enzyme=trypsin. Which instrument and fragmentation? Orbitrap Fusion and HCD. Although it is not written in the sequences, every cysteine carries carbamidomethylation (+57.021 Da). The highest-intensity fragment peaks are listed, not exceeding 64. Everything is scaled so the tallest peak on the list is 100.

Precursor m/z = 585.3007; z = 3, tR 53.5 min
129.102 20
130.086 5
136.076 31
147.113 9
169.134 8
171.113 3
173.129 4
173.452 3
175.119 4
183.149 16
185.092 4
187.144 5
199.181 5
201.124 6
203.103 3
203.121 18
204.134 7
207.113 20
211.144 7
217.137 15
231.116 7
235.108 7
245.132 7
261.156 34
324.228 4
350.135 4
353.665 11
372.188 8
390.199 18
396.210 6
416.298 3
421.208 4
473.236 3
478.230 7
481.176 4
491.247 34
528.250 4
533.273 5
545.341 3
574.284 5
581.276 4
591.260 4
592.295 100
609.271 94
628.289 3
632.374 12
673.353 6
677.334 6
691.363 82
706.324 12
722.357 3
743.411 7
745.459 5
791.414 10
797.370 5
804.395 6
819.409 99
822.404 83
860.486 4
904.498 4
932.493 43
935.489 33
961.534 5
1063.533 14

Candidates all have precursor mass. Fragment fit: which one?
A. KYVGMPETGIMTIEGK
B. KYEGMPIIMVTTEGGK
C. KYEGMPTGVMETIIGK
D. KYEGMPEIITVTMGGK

Candidate B, KYEGMPIIMVTTEGGK.

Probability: 99%
Explained peaks: 592.295 y6; 819.409 b7; 609.271 b5; 822.404 y8; 691.363 y7; 932.493 b8; 261.156 y3; 491.247 y5; 935.489 y9; 136.076 imm(Y); 129.102 y1-H2O; 203.121 int MV-CO; 390.199 y4; 183.149 int PI-CO; 217.137 int IM-CO; 1063.533 b9; 706.324 b6; 353.665 b6 2+; 791.414 a7; 147.113 y1; 372.188 y4-H2O; 211.144 int PI; 245.132 int IM; 204.134 y2; 231.116 int MV; 478.230 b4; 804.395 b15 2+; 673.353 y7-H2O; 201.124 int VT; 574.284 y6-H2O; 130.086 y1-NH3; 581.276 a5; 904.498 a8; 421.208 b3; 324.228 int PII; 185.092 int TT-H2O; 591.260 b5-H2O; 350.135 int YEG; 481.176 int YEGM; 173.129 int VT-CO; 203.103 int TT; 473.236 y5-H2O